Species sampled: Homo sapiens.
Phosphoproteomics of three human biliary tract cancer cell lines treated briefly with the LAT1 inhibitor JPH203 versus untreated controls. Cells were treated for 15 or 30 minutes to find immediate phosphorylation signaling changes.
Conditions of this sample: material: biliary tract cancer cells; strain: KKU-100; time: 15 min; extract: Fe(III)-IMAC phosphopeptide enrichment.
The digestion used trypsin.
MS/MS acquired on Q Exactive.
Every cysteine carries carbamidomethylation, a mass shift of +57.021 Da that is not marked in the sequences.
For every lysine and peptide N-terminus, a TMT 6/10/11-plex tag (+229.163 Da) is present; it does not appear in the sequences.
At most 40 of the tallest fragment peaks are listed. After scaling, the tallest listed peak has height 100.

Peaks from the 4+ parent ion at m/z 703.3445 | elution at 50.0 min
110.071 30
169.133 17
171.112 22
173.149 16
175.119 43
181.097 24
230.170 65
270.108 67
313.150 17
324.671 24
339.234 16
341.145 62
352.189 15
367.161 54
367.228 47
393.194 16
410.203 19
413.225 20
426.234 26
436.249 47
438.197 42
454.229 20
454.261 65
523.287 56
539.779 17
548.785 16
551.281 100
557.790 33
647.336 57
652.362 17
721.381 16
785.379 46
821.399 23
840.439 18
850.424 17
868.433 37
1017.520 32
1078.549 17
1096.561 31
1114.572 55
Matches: {"HSPTSEPT(ph)PPGDALPPVSSPHTHR": "90%"}
Elemental formula: C116[13C]4H186N34[15N]O41P
Calculated mass: 2809.3388 Da
Precursor error: +3.6 ppm
Backbone bonds with an ion: 10 of 23
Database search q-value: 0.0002
Protein: Epidermal growth factor receptor kinase substrate 8-like protein 2 (EPS8L2, Q9H6S3)
Location: 462-485
Organism: Homo sapiens
Order not fixed by the main ion series: P3-T4, S5-E6, P7-L14, P16-V17, P20-H21, T22-H23
Explained peaks: 110.071 imm(H) | 175.119 y1 | 230.170 whole tag | 270.108 PGD internal | 339.234 a1 | 341.145 PGDA internal | 367.161 PPGD internal | 367.228 b1 | 413.225 y3 | 436.249 b2-H2O | 438.197 PPGDA internal | 454.229 PGDAL internal | 454.261 b2 | 548.785 y10-H2O++ | 551.281 PPGDAL internal | 557.790 y10++ | 647.336 y5 | 652.362 b4 | 721.381 b5-H2O | 821.399 y7 | 840.439 a6 | 850.424 b6-H2O | 868.433 b6 | 1017.520 y9 | 1096.561 y10-H2O | 1114.572 y10